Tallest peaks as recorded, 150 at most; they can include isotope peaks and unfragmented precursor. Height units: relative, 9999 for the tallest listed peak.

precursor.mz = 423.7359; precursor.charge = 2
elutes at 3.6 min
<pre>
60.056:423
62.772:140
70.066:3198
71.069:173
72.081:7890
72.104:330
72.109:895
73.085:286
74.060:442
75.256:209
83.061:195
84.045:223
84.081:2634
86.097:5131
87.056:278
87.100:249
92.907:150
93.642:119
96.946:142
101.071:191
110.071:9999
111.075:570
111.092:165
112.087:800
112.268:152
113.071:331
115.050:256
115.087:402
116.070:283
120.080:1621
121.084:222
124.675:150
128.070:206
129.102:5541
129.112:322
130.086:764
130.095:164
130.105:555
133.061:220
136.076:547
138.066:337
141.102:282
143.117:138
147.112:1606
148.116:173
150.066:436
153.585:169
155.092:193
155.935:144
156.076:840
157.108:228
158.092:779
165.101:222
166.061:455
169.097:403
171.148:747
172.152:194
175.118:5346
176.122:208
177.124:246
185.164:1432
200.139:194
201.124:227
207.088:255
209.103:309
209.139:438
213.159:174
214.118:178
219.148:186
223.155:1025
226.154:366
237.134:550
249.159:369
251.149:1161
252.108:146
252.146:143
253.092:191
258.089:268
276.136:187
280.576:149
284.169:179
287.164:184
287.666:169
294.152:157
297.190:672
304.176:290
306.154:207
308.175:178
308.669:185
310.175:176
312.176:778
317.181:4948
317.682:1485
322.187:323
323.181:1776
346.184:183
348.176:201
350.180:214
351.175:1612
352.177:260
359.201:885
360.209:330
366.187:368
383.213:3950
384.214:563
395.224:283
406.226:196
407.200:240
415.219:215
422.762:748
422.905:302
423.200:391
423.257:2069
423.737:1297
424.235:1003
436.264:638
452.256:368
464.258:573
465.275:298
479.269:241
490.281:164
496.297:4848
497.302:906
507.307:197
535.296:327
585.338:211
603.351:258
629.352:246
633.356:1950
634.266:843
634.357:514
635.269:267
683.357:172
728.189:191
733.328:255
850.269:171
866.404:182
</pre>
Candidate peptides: {"GGVHLAHR": 0.99}
Molecular formula: C36H59N15O9; Calculated monoisotopic mass: 845.4620 Da; Matched intensity: 60%; Backbone bonds with an ion: 7 of 7; From protein: Bifunctional protein PyrR (pyrR, A0A0K2GFJ4); Position in protein: 50-57; Cleavage: one end was not made by the enzyme; Order taken from the database: none
Peak assignments: [(175.118, "y1+"), (312.176, "y2+"), (383.213, "y3+"), (496.297, "y4+"), (633.356, "y5+"), (317.181, "y5++"), (395.224, "y7++"), (115.050, "b2+"), (214.118, "b3+"), (351.175, "b4+"), (464.258, "b5+"), (535.296, "b6+"), (157.108, "y1-H2O+"), (158.092, "y1-NH3+"), (366.187, "y3-NH3+"), (479.269, "y4-NH3+"), (308.669, "y5-NH3++"), (87.056, "a2+"), (323.181, "a4+"), (436.264, "a5+"), (415.219, "parent-NH3++"), (423.737, "parent++"), (209.103, "int AH"), (209.139, "int VH-CO"), (223.155, "int HL-CO"), (237.134, "int VH"), (251.149, "int HL"), (294.152, "int GVH"), (322.187, "int HLA"), (72.081, "imm. V"), (86.097, "imm. L/I"), (110.071, "imm. H"), (112.087, "imm. R-NH3"), (129.112, "imm. R"), (73.085, "imm. V M+1"), (87.100, "imm. L/I M+1"), (111.075, "imm. H M+1"), (176.122, "y1+ M+1"), (317.682, "y5++ M+1"), (352.177, "b4+ M+1"), (384.214, "y3+ M+1"), (424.235, "parent++ M+1"), (497.302, "y4+ M+1"), (634.357, "y5+ M+1")]

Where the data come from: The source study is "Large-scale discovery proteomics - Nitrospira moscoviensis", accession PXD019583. Organism of origin: Nitrospira moscoviensis. Recorded for this sample: run type: fraction series; strain: M-1; genome: NZ_CP011801.1; material: cells; medium: NOB mineral salts medium with nitrite; setting: membrane bioreactor, steady state; extract: soluble protein fraction, high pH reversed-phase fractionated; fraction: high pH fraction 3. Digestion: trypsin. Instrument of acquisition: Q Exactive.